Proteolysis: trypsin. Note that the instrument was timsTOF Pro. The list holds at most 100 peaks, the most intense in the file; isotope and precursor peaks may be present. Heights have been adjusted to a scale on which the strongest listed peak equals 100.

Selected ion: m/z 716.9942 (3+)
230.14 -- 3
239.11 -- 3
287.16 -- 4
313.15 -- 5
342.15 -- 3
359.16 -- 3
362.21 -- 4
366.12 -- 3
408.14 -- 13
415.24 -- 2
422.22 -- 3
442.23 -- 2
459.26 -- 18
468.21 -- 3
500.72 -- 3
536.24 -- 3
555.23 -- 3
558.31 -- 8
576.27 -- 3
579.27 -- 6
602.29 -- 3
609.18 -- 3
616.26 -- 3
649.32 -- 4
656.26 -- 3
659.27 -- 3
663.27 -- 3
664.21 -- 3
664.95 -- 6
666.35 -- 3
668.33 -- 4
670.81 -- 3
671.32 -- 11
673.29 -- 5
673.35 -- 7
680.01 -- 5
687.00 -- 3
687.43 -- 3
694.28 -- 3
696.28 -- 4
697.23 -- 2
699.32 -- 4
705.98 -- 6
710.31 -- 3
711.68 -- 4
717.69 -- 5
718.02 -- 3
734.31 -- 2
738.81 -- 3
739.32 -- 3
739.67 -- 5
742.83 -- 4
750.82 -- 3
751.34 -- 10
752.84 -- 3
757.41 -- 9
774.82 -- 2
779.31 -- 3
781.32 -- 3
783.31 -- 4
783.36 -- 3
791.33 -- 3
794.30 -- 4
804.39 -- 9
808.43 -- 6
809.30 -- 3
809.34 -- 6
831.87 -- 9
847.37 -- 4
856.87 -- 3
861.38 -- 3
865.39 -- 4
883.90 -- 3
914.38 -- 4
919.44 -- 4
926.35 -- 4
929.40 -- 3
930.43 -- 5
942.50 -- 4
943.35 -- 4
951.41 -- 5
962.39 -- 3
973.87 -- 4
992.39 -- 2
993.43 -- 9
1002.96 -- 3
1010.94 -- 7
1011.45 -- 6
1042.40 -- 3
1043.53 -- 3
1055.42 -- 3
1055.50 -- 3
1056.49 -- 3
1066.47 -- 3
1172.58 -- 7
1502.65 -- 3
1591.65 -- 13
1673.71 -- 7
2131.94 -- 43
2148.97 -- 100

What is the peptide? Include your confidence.
1. KYEDIC(cam)PSTHNMDVPNTK (0.99)

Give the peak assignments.
2148.97 precursor+
459.26 y4+
1591.65 b13+
408.14 internal YED
804.39 y7+
993.43 b8+
558.31 y5+
1010.94 y17++
1673.71 b14-NH3+
673.35 y6+
809.34 b6+
1011.45 y17++ M+1
951.41 b16++
313.15 internal PNT
673.29 b11++
649.32 b5+
739.32 b12++ M+1
738.81 b12++
929.40 y16++
536.24 b4+
616.26 b10++
670.81 y12++
791.33 b6-H2O+
750.82 y13++
1055.50 y9+
230.14 y2-H2O+
442.23 y4-NH3+

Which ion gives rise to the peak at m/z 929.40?
The peak at m/z 929.40 is y16++: the last 16 residues (EDICPSTHNMDVPNTK), charge 2+.